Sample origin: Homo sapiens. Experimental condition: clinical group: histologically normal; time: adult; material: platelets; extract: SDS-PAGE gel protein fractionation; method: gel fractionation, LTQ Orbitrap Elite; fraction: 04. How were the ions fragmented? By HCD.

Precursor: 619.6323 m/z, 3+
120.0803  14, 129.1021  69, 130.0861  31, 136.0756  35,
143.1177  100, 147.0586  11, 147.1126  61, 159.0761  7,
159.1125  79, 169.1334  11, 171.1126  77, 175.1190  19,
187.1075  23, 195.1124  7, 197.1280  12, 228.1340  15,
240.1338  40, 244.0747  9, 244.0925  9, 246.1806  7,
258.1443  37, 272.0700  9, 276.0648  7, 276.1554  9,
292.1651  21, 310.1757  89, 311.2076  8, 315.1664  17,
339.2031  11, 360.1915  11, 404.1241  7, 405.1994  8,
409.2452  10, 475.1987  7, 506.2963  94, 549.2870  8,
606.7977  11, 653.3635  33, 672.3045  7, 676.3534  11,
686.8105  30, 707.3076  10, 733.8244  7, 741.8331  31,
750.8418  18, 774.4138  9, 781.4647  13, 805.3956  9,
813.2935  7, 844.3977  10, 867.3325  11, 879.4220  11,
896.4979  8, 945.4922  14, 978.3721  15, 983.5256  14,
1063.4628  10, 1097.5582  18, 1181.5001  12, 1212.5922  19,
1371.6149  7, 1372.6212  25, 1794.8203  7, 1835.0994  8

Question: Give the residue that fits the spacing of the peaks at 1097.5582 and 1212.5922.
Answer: Spacing 115.0340 -> aspartate (D), residue mass 115.0269.

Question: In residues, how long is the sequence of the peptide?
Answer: A total of 16 residues.

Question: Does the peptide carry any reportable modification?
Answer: Yes, modified as follows: carbamidomethylation on C6.

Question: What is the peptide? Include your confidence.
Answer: VASVQC(+57.02)DNSDKFPVYK, firm, 99%

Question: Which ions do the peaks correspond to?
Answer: 120.0803 = imm(F), 129.1021 = y1-H2O, 130.0861 = y1-NH3, 136.0756 = imm(Y), 143.1177 = a2, 147.1126 = y1, 159.0761 = internal AS, 159.1125 = internal SV-CO, 169.1334 = internal PV-CO, 171.1126 = b2, 187.1075 = internal SV, 197.1280 = internal PV, 228.1340 = internal VQ, 240.1338 = b3-H2O, 258.1443 = b3, 276.0648 = internal C(+57.02)D, 292.1651 = y2-H2O, 310.1757 = y2, 315.1664 = internal SVQ, 339.2031 = b4-H2O, 360.1915 = internal PVY, 404.1241 = internal QC(+57.02)D, 409.2452 = y3, 475.1987 = internal SVQC(+57.02), 506.2963 = y4, 549.2870 = y9 2+, 606.7977 = y10 2+, 653.3635 = y5, 686.8105 = y11 2+, 741.8331 = y12-H2O 2+, 750.8418 = y12 2+, 781.4647 = y6, 879.4220 = y15 2+, 896.4979 = y7, 983.5256 = y8, 1097.5582 = y9, 1212.5922 = y10, 1372.6212 = y11

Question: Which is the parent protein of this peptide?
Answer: Platelet glycoprotein Ib alpha chain (GP1BA, P07359), residues 259 to 274.

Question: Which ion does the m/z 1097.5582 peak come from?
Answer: Peak m/z 1097.5582 -> y9: the last 9 residues (NSDKFPVYK), charge 1+.

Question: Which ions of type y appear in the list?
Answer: y1, y2, y3, y4, y5, y6, y7, y8, y9, y10, y11, y12 and y15.